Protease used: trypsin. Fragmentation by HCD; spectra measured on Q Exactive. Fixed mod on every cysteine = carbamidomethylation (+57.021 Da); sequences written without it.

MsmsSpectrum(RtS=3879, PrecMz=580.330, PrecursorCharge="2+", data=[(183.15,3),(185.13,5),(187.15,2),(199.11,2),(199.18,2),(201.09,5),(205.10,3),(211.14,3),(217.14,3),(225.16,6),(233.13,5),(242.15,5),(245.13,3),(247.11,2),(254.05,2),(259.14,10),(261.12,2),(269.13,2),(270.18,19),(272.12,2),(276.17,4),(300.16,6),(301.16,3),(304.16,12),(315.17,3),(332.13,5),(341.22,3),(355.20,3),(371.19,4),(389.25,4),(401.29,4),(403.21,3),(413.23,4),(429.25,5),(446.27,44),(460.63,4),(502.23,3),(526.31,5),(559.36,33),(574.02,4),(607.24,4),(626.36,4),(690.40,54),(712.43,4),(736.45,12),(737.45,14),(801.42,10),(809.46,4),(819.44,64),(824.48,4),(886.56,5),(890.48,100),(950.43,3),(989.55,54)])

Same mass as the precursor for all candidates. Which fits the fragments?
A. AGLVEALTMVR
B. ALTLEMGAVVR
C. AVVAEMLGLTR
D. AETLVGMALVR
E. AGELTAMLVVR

The answer is AVVAEMLGLTR, option C. Matched ions (b and y): 4 for A, 1 for B, 10 for C, 1 for D and 1 for E.

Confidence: very strong
Assignments: {"int(AE)": 201.09, "int(ML-28)": 217.14, "int(ML)": 245.13, "y(2)-17": 259.14, "b(3)": 270.18, "y(2)": 276.17, "int(VAE)": 300.16, "int(AEM)": 332.13, "b(4)": 341.22, "y(3)": 389.25, "y(4)-17": 429.25, "y(4)": 446.27, "y(5)": 559.36, "y(6)": 690.40, "y(7)": 819.44, "y(8)": 890.48, "y(9)": 989.55}